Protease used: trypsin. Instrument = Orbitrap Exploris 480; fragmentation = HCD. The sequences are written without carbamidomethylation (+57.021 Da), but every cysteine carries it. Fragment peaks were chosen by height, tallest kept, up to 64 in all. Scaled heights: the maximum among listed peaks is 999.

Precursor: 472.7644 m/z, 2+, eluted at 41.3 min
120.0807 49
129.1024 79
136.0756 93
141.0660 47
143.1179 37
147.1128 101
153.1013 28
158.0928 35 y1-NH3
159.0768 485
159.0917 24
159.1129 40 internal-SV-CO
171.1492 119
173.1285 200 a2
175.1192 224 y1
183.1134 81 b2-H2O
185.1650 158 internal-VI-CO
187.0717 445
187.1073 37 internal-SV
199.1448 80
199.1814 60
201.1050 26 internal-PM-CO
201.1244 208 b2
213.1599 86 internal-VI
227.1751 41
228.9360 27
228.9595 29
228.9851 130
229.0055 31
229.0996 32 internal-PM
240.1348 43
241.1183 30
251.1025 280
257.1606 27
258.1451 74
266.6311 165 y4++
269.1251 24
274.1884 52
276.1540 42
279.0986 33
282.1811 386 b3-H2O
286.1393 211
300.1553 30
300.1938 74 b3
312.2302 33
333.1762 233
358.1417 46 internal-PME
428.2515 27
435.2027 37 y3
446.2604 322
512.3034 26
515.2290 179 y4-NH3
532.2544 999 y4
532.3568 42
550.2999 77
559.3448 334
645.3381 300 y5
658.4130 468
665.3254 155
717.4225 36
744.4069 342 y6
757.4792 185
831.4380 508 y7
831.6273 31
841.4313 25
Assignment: ISVIPMER (near certain)
Elemental formula: C41H73N11O12S; Calculated mass: 943.5161 Da; Precursor mass error: -1.9 ppm; Explained intensity: 47%; Cleavages seen: 6 of 7; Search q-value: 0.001; Precursor neutral mass: 943.514 Da